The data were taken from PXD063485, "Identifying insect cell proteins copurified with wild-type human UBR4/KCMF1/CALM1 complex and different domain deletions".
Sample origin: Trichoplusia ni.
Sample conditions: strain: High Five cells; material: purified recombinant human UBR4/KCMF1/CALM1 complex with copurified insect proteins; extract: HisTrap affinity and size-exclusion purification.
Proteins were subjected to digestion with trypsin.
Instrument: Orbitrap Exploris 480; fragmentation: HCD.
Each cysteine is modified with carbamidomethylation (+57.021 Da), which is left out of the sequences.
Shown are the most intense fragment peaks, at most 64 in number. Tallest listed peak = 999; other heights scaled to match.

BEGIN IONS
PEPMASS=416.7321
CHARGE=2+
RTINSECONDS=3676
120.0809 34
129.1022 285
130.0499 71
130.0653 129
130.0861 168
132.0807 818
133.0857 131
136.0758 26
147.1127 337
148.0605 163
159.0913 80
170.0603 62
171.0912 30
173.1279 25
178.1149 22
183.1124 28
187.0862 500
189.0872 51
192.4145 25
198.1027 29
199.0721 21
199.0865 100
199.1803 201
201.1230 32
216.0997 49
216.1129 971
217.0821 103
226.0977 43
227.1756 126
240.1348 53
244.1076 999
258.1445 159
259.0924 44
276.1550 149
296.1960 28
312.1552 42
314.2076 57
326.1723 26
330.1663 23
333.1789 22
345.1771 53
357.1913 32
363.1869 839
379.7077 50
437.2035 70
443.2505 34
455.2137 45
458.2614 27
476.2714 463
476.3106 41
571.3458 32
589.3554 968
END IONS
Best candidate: GWLISEK
Probability: 99%
Competing matches: none
Chemical formula: C39H61N9O11; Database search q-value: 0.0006; Source protein: Reticulocalbin-3 (LOC113501104, A0A7E5WB83); Residues: 239-245; Protein's organism: Trichoplusia ni; Residues whose order the peaks leave open: G1-W2
Interpreted peaks: 244.1076 -> b2, 216.1129 -> a2, 589.3554 -> y5, 363.1869 -> y3, 476.2714 -> y4, 147.1127 -> y1, 129.1022 -> y1-H2O, 199.1803 -> internal LI-CO, 130.0861 -> y1-NH3, 258.1445 -> y2-H2O, 276.1550 -> y2, 227.1756 -> internal LI, 217.0821 -> internal SE, 159.0913 -> W immonium, 314.2076 -> internal LIS, 345.1771 -> y3-H2O, 189.0872 -> internal SE-CO, 379.7077 -> y6-NH3²⁺, 226.0977 -> b2-H2O, 312.1552 -> internal ISE-H2O, 443.2505 -> internal LISE, 571.3458 -> y5-H2O, 201.1230 -> internal IS, 357.1913 -> b3, 296.1960 -> internal LIS-H2O, 183.1124 -> internal IS-H2O, 458.2614 -> y4-H2O, 173.1279 -> internal IS-CO, 330.1663 -> internal ISE, 199.0721 -> internal SE-H2O